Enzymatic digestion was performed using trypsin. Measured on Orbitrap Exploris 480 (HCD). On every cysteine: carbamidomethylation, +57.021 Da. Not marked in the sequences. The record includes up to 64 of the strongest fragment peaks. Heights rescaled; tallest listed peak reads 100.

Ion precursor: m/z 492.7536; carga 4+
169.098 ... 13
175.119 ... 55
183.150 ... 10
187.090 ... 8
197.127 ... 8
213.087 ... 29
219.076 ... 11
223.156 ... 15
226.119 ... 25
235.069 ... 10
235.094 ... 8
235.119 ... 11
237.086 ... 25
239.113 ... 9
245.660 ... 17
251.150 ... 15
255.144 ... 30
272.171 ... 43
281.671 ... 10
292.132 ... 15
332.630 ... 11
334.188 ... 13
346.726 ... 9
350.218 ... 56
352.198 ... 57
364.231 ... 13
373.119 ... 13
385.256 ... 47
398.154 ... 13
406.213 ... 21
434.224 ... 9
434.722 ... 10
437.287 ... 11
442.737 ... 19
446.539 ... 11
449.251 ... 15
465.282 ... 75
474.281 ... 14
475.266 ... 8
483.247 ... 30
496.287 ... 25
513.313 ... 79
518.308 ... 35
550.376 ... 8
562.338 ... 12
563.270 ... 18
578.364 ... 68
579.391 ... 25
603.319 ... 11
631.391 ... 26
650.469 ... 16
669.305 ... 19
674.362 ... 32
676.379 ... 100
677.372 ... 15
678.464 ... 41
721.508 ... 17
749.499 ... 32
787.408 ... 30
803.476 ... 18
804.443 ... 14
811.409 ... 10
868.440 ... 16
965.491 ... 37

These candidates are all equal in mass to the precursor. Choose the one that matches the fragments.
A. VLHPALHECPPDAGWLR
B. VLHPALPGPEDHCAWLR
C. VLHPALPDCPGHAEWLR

Candidate C.

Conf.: high
Assignments: {"y1": 175.119, "y3": 474.281, "y4": 603.319, "y5": 674.362, "y6(2+)": 406.213, "y7": 868.440, "y7(2+)": 434.722, "y8": 965.491, "y8(2+)": 483.247, "y9(2+)": 563.270, "y11(2+)": 669.305, "y11(3+)": 446.539, "b3": 350.218, "b5": 518.308, "b6": 631.391, "PDC internal": 373.119}
Probably mixed in: LTHILPQYQLPR, charge 3, m/z 493.62; its peaks: y2 272.171, b3 352.198, y3 385.256, b4 465.282, y4 513.313, b5 578.364, y5 676.379, b7 803.476